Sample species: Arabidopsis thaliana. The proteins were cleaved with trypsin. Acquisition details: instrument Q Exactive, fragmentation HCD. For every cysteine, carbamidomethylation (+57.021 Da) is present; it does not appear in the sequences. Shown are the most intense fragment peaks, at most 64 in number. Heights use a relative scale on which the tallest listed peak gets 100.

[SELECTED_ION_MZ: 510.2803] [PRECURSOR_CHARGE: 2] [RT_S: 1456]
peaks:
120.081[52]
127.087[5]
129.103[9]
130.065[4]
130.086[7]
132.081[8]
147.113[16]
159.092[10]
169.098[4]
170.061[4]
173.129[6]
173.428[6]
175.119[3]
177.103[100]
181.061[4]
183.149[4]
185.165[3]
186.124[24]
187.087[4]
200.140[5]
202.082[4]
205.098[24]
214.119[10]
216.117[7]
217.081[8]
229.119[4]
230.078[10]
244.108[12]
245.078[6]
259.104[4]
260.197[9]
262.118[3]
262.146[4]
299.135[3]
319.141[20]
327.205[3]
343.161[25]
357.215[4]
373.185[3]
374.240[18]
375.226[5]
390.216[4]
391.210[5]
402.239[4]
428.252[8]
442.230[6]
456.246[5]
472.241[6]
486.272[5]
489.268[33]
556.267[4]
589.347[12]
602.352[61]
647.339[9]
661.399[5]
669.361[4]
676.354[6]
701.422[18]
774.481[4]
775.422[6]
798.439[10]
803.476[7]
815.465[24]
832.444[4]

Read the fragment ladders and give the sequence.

The precursor, m/z 510.2803 with charge state 2+, has neutral mass 1018.546 Da.

y series, read from the C-terminus, beginning at water plus a proton (19.018):
y1 147.113: +128.095 = K
y2 260.197: +113.084 = L/I
y3 374.240: +114.043 = N
y4 489.268: +115.028 = D
y5 602.352: +113.084 = L/I
y6 701.422: +99.070 = V
y7 815.465: +114.043 = N
The whole peptide (MH+) lies 204.09 above the last y ion, matching a gap that may be F + G (this step gives no order)

Series: b; read from: N-terminus; start: a proton (1.007):
b2 205.098: +204.091 = a gap that may be F + G (this step gives no order)
b3 319.141: +114.043 = N

So far the sequence reads {204.091}NVLDNLK, with masses in place of the unread parts. L = Leu or Ile.

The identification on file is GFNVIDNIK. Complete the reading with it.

- GF: calculated 204.090, observed 204.091
Its calculated mass is 1018.545 Da, and the precursor gives 1018.546.

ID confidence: very high
Fragment assignments: {"a_2": 177.103, "y_5": 602.352, "imm. F": 120.081, "y_4": 489.268, "internal IDN": 343.161, "internal NV-CO": 186.124, "y_7": 815.465, "b_2": 205.098, "b_3": 319.141, "y_6": 701.422, "y_3": 374.240, "y_1": 147.113, "y_7-NH3": 798.439, "internal NV": 214.119, "internal DN": 230.078, "y_2": 260.197, "y_1-H2O": 129.103, "y_1-NH3": 130.086, "y_4-NH3": 472.241, "internal NVID": 442.230, "internal IDNI": 456.246, "y_3-NH3": 357.215, "internal ID": 229.119, "b_2-H2O": 187.087, "internal DN-CO": 202.082, "internal FN": 262.118, "internal NVI": 327.205}